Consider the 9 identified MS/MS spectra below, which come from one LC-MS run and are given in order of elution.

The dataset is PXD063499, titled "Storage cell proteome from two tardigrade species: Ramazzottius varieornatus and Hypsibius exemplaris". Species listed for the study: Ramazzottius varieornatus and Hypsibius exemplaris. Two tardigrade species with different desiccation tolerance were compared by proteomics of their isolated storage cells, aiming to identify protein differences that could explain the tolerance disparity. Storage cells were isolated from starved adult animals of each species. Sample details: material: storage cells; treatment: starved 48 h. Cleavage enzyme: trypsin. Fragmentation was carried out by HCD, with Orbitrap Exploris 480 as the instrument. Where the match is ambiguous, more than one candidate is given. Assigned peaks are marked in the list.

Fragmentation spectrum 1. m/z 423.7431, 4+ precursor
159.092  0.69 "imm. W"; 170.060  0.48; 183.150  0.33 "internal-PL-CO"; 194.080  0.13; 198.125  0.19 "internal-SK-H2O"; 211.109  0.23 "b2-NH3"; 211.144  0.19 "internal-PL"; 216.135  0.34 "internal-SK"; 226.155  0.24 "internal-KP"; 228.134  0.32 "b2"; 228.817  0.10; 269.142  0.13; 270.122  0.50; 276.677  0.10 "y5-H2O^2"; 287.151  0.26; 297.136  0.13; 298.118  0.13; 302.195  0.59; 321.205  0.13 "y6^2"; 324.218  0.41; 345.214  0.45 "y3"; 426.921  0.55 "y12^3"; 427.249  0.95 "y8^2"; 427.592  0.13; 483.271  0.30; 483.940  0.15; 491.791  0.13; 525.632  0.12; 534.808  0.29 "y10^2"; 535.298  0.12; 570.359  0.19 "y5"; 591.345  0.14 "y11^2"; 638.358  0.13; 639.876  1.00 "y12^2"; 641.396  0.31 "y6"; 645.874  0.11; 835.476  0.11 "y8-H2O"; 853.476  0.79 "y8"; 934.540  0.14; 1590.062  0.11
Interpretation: VQWPLSKPDAPKPTK
Estimated probability: 99%
Alternative assignments: none in contention
Order not fixed by the main ion series: V1-Q2, S6-K7, P8-D9, P11-K12, P13-K15

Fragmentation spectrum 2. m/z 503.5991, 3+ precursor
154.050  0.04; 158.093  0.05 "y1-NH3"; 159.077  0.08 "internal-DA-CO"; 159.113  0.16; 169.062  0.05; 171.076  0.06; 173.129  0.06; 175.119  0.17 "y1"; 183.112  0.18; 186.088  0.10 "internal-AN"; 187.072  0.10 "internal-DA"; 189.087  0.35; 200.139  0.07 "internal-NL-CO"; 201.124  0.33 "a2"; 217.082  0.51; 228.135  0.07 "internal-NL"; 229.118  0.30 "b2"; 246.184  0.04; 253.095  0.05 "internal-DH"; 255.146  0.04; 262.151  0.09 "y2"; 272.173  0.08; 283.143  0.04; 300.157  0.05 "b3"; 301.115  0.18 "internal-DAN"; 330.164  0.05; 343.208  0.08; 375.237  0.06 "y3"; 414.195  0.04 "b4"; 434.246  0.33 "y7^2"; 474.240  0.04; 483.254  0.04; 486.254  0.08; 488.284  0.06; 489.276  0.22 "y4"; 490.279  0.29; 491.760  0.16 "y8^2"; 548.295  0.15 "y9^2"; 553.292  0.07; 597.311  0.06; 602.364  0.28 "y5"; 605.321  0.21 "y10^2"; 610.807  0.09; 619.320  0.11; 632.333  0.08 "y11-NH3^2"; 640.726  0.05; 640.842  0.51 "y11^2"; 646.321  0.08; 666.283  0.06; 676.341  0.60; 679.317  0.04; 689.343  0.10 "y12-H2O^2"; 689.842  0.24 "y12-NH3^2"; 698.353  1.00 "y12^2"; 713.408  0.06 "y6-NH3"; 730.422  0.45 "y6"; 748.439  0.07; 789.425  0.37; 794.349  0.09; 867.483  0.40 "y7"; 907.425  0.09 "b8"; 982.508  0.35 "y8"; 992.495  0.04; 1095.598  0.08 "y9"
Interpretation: IDANLDHQINLSR
Estimated probability: 99%
Alternative assignments: none in contention
Order not fixed by the main ion series: none

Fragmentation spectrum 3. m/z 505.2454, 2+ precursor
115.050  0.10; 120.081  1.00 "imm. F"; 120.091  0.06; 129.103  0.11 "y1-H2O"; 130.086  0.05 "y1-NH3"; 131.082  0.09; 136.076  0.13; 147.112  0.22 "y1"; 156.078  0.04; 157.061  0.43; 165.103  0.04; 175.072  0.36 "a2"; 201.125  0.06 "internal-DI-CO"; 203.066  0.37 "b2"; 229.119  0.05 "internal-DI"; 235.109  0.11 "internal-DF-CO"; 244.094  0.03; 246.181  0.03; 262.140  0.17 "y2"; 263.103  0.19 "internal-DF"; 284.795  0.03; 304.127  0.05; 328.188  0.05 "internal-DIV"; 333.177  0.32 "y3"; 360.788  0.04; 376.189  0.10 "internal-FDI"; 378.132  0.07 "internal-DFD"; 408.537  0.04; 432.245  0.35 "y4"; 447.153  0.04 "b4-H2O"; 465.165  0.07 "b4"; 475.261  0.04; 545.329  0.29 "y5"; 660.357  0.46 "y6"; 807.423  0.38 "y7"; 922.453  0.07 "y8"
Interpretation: SDFDIVADK
Estimated probability: 99%
Alternative assignments: none in contention
Order not fixed by the main ion series: none

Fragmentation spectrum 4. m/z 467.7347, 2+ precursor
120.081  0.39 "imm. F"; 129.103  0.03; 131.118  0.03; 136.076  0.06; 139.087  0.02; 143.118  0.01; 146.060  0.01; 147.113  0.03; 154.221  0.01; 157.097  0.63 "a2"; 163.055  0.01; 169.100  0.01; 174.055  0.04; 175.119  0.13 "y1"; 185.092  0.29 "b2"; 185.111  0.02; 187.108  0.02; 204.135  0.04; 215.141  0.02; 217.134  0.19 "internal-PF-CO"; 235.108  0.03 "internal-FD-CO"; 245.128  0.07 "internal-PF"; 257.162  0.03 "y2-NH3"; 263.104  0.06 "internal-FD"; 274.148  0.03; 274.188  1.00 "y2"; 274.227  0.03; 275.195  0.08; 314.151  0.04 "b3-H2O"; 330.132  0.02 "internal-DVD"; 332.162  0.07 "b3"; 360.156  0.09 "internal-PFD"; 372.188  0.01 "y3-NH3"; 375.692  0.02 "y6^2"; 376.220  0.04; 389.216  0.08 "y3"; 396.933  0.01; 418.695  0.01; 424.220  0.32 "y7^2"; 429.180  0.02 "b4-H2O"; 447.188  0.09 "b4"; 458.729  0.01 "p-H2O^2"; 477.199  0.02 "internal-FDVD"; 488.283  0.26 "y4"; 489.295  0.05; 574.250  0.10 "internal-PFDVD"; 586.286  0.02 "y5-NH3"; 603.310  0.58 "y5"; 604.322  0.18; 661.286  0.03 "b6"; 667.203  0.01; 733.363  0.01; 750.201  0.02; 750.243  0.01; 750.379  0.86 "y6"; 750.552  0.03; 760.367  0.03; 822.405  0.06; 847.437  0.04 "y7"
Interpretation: SPFDVDVR
Estimated probability: 99%
Alternative assignments: none in contention
Order not fixed by the main ion series: none

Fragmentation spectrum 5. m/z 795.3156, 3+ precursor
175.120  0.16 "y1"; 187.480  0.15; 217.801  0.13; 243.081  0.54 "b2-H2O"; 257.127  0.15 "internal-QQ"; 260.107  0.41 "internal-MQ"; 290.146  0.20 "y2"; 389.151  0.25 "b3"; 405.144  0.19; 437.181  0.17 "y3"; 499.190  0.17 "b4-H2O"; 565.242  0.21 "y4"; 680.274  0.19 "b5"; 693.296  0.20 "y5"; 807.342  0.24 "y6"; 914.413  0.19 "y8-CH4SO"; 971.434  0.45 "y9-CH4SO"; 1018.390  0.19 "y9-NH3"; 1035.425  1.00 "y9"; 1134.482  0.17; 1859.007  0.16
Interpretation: [+42.0106]-SMQQYGYDNGYGGNNQQM[+15.9949]DR
Estimated probability: 90%
Alternative assignments: none in contention
Order not fixed by the main ion series: S1-Q3, Q4-Y5, G6-Y11, G12-N14

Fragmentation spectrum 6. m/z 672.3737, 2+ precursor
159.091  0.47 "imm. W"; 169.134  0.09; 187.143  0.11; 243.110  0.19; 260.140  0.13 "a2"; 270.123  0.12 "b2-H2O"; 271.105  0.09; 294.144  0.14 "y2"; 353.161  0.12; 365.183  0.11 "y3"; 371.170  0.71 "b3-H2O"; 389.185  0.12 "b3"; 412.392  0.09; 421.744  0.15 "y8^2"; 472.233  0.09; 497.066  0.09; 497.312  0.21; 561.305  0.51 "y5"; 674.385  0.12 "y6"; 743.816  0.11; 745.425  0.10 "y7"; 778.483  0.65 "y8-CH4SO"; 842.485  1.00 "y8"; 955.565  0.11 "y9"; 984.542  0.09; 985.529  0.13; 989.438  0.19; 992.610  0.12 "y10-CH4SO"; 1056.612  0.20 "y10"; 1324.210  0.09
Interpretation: WTTLPALPVAM[+15.9949]K
Estimated probability: 99%
Alternative assignments: none in contention
Order not fixed by the main ion series: W1-T2, P8-V9, M11-K12

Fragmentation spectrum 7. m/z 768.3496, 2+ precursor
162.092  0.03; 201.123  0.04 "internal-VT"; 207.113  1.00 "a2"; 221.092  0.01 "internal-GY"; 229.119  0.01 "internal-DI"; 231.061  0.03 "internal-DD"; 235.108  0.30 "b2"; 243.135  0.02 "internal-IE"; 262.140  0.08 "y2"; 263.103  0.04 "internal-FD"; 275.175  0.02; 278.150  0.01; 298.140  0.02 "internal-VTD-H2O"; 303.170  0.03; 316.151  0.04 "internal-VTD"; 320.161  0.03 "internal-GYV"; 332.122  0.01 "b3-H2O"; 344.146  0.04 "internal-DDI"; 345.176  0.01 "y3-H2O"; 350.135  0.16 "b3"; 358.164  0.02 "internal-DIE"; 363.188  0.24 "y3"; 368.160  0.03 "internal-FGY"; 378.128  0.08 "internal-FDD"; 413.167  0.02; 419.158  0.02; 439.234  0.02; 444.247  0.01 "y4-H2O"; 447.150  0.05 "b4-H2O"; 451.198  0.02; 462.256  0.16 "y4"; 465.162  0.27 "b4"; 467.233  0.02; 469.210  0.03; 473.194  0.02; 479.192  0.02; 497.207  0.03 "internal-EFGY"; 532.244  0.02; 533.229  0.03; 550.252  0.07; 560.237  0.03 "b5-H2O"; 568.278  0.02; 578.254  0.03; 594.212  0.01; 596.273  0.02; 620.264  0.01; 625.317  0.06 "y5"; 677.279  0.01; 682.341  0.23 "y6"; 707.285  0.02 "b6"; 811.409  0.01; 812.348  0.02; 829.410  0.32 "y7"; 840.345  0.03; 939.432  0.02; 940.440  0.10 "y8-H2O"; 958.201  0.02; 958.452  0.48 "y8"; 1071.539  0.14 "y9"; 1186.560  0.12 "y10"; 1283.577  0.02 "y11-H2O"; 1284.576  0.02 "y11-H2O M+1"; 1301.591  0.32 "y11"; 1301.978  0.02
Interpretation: SFDDIEFGYVTDK
Estimated probability: 99%
Alternative assignments: none in contention
Order not fixed by the main ion series: S1-F2, D12-K13

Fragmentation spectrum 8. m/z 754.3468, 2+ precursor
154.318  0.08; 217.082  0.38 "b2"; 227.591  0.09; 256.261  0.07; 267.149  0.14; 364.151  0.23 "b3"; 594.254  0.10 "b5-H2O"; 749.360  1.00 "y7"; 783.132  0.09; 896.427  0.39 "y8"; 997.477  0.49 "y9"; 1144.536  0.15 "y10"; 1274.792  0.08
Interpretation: SEFFTFPEGYAGR
Estimated probability: 90%
Alternative assignments: none in contention
Order not fixed by the main ion series: S1-E2, P7-R13

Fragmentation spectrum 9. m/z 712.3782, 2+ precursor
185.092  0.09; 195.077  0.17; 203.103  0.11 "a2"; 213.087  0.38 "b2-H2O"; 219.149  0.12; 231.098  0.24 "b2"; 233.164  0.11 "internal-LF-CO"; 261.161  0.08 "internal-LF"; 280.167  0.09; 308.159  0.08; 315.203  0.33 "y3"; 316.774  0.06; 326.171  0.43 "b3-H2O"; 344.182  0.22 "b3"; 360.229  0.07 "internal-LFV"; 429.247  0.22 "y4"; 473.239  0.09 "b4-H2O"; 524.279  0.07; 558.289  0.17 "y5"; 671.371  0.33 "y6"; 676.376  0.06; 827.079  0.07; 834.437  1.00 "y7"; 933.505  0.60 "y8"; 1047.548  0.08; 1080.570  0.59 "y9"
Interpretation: ETLFVYLENPAK
Estimated probability: 99%
Alternative assignments: none in contention
Order not fixed by the main ion series: E1-T2, P10-K12